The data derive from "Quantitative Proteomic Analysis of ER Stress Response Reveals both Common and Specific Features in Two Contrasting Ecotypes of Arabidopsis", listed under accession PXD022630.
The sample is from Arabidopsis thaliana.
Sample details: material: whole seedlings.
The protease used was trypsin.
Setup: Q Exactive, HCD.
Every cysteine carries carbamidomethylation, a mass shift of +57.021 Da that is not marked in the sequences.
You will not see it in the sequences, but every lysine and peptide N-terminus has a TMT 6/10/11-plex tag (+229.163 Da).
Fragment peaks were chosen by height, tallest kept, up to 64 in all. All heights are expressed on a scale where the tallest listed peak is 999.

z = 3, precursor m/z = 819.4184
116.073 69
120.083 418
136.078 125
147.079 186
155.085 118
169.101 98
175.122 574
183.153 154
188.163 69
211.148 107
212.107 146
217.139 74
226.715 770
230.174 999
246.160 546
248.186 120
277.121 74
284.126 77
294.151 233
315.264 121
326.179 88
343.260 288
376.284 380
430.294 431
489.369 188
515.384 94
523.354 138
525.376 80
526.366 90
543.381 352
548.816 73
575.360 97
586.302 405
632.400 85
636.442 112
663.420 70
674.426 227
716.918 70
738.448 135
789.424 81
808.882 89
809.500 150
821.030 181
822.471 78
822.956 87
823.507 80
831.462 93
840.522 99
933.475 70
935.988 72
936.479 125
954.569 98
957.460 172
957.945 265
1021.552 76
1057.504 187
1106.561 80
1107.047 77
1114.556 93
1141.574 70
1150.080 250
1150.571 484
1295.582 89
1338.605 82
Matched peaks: 230.174 [cleaved tag]; 175.122 [y1]; 246.160 [y2]; 430.294 [b2]; 120.083 [F immonium]; 586.302 [y5]; 543.381 [b3]; 343.260 [b1]; 1057.504 [y18^2]; 315.264 [a1]; 840.522 [b6]; 954.569 [b7]; 515.384 [a3]; 808.882 [y13^2]; 1338.605 [y11-NH3]; 525.376 [b3-H2O]
Top hit: LSIPAENFPFCTIEPNEAR with a sodium ion in place of a proton (+21.982 Da); the site is not settled
Confidence: 40%
Alternatives: anything else (60%)
Observed mass: 2455.233 Da